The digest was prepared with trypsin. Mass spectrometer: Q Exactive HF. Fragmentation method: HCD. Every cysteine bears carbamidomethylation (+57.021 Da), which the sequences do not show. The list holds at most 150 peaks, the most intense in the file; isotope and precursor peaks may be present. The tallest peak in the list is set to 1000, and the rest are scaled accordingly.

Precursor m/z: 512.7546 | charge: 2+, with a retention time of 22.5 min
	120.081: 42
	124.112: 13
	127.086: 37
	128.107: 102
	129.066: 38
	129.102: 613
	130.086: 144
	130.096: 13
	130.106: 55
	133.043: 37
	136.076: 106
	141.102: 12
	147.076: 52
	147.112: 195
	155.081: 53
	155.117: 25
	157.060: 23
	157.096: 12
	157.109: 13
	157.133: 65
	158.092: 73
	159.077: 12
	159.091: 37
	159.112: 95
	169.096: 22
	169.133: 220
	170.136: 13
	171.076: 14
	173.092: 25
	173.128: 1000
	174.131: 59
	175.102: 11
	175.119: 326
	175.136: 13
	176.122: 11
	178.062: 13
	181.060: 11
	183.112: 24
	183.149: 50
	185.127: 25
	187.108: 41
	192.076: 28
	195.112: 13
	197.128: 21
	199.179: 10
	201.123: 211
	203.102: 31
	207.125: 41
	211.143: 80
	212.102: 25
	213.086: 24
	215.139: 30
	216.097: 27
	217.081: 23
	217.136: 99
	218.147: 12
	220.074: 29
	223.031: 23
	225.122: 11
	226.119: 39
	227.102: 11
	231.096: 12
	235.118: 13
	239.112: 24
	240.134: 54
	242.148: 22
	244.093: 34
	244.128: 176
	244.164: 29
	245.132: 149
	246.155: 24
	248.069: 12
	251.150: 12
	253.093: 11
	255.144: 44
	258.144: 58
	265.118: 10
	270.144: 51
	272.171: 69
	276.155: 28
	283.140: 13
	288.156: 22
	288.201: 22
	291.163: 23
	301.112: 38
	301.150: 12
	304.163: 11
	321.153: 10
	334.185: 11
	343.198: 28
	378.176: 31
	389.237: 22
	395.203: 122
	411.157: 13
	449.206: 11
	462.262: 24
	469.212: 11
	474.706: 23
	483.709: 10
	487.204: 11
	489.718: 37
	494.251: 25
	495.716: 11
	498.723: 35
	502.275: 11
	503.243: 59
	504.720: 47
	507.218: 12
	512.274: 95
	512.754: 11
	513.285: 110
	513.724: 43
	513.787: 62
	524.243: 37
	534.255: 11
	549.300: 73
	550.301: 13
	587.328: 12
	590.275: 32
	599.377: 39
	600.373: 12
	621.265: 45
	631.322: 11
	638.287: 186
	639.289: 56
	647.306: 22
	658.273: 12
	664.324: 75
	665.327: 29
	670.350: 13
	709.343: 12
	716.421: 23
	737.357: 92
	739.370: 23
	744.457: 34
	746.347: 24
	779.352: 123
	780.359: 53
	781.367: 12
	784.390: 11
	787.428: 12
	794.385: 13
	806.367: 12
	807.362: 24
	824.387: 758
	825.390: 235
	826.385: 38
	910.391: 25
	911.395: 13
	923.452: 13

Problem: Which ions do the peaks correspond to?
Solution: 173.13: a2, 824.39: y7, 175.12: y1, 825.39: y7 iso1, 201.12: b2, 638.29: y5, 395.20: y3, 136.08: immonium Y, 159.11: internal VS-28, 737.36: y6, 158.09: y1-17, 174.13: a2 iso1, 639.29: y5 iso1, 270.14: b3-18, 621.27: y5-17, 187.11: internal VS, 301.11: internal NEG, 524.24: y4, 244.09: internal NE, 378.18: y3-17, 216.10: internal NE-28, 807.36: y7-17, 183.11: b2-18, 169.10: internal VS-18, 288.16: b3, 923.45: y8, 157.11: y1-18, 175.14: a2 iso2, 283.14: internal SVN-18, 507.22: y4-17, 301.15: internal SVN, 512.75: parent(2+), 176.12: y1 iso1, 321.15: y2-17

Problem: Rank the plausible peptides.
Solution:
#1 TVSVNEGYR: 99%

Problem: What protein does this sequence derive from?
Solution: Myotubularin-related protein 12 (Mtmr12, Q80TA6), residues 226 to 234.

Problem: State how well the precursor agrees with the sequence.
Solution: The calculated value is m/z 512.7565, and the resulting error is -3.8 ppm.